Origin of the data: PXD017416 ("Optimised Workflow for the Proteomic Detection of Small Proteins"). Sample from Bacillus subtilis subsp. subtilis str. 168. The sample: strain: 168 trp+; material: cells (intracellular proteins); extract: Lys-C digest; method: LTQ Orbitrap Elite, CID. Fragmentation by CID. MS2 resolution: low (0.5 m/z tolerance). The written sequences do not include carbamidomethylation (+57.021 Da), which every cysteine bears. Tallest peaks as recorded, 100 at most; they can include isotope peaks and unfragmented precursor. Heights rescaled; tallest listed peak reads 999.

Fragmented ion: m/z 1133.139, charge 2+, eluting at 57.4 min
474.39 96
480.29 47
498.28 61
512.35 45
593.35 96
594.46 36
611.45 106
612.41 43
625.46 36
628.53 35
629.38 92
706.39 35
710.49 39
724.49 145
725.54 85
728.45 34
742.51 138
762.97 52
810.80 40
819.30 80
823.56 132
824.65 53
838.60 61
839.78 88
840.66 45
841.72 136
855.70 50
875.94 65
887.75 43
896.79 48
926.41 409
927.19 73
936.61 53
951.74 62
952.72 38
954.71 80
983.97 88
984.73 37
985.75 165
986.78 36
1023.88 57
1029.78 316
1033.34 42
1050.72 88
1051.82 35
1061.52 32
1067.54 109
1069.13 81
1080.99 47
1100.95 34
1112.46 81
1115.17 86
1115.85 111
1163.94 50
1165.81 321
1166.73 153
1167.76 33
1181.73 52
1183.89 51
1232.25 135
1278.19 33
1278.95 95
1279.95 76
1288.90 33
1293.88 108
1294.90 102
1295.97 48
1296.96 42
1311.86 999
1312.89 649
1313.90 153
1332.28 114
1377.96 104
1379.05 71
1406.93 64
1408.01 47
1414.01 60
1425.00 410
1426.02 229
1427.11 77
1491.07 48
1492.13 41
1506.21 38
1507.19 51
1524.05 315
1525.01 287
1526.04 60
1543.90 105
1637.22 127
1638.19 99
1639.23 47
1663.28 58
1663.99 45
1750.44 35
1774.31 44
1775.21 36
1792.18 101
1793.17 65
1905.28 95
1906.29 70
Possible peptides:
1. EAVDTLIVIPNDRILEIVDK (confidence 99%)
Theoretical neutral mass: 2264.2628 Da
Intensity explained: 59%
Species: Bacillus subtilis
Fragment ions:
y(4) 474.39
y(8) 985.75
y(11) 1311.86
y(12) 1425.00
y(13) 1524.05
y(14) 1637.22
y(14) 2+ 819.30
y(16) 2+ 926.41
y(17) 2+ 983.97
y(18) 2+ 1033.34
b(6) 629.38
b(7) 742.51
b(8) 841.72
b(9) 954.71
b(11) 1165.81
b(16) 1792.18
b(17) 1905.28
y(11)-H2O 1293.88
y(12)-H2O 1406.93
b(5)-H2O 498.28
b(6)-H2O 611.45
b(7)-H2O 724.49
b(8)-H2O 823.56
b(9)-H2O 936.61
b(7)-H2O iso1 725.54
b(8)-H2O iso1 824.65
y(8) iso1 986.78
b(11) iso1 1166.73
y(11) iso1 1312.89
y(12) iso1 1426.02
y(13) iso1 1525.01
y(14) iso1 1638.19
b(16) iso1 1793.17
b(17) iso1 1906.29